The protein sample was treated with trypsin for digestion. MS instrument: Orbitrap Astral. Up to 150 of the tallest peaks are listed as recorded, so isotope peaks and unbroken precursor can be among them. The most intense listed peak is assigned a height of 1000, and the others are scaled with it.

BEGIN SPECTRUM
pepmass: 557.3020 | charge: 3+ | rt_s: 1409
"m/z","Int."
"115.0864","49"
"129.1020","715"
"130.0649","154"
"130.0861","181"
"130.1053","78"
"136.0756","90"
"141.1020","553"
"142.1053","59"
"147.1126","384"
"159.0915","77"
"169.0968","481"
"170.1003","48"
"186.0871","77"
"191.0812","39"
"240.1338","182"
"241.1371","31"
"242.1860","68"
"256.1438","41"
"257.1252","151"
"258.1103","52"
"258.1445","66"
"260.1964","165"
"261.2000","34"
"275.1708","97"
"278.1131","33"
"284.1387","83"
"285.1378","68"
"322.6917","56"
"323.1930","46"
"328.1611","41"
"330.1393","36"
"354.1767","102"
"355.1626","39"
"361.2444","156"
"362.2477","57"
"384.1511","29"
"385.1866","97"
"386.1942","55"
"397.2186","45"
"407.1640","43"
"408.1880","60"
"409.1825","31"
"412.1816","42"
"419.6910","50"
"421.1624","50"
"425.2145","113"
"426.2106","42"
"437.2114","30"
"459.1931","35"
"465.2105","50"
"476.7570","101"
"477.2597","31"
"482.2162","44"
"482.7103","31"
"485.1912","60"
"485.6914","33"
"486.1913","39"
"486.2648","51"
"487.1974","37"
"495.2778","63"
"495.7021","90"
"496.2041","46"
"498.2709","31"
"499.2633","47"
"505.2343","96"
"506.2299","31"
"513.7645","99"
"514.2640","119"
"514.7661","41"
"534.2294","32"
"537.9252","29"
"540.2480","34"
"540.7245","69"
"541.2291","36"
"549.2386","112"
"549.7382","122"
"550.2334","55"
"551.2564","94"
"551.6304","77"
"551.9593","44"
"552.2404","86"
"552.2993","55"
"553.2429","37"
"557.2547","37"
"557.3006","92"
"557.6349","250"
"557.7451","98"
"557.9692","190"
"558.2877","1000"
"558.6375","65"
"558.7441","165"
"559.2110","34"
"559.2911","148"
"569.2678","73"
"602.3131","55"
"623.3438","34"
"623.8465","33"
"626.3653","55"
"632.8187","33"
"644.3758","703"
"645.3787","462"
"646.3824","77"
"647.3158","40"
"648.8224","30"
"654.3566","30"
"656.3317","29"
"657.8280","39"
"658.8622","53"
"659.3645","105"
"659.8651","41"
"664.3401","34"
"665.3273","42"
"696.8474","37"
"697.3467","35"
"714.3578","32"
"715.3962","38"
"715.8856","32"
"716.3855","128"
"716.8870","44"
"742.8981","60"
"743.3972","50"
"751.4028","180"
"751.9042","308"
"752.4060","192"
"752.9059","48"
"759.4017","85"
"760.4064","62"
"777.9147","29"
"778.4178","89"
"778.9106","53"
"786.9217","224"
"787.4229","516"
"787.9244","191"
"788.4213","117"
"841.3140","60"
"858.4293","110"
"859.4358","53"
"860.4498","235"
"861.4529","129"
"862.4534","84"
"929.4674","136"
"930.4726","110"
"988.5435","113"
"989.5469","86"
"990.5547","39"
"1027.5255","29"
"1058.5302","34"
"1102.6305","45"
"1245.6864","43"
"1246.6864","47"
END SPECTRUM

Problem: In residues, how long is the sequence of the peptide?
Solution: Number of residues: 16.

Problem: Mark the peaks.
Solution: 147.1126: y1, 260.1964: y2, 361.2444: y3, 644.3758: y5, 322.6917: y5(2+), 759.4017: y6, 860.4498: y7, 988.5435: y8, 1245.6864: y11, 623.3438: y11(2+), 658.8622: y12(2+), 715.8856: y13(2+), 751.4028: y14(2+), 786.9217: y15(2+), 169.0968: b2, 240.1338: b3, 354.1767: b4, 425.2145: b5, 569.2678: b7, 513.7645: b11(2+), 129.1020: y1-H2O, 130.0861: y1-NH3, 242.1860: y2-H2O, 626.3653: y5-H2O, 486.2648: y8-NH3(2+), 777.9147: y15-H2O(2+), 408.1880: b5-NH3, 465.2105: b6-NH3, 551.2564: b7-H2O, 552.2404: b7-NH3, 664.3401: b8-H2O, 665.3273: b8-NH3, 696.8474: b14-H2O(2+), 141.1020: a2, 397.2186: a5, 551.6304: precursor-NH3(3+), 557.3006: precursor(3+), 186.0871: internal-AN, 256.1438: internal-PW-CO, 257.1252: internal-AAN, 258.1445: internal-GSL, 284.1387: internal-PW, 328.1611: internal-AANA, 330.1393: internal-NAGS, 385.1866: internal-PWT, 498.2709: internal-PWTL, 159.0915: W immonium, 130.1053: y1-H2O 13C, 142.1053: a2 13C, 170.1003: b2 13C, 241.1371: b3 13C, 261.2000: y2 13C, 323.1930: y5(2+) 13C, 362.2477: y3 13C, 514.2640: b11(2+) 13C, 514.7661: b11(2+) 13C2, 553.2429: b7-NH3 13C, 623.8465: y11(2+) 13C, 645.3787: y5 13C, 646.3824: y5 13C2, 697.3467: b14-H2O(2+) 13C, 751.9042: y14(2+) 13C, 752.4060: y14(2+) 13C2, 752.9059: y14(2+) 13C3, 760.4064: y6 13C, 861.4529: y7 13C, 862.4534: y7 13C2, 989.5469: y8 13C, 990.5547: y8 13C2, 1246.6864: y11 13C

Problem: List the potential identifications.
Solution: PAANAGSLKTDPWTLK 99%

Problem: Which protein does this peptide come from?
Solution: Protein-methionine-sulfoxide reductase catalytic subunit MsrP (msrP, Q8XB74), residues 100 to 115.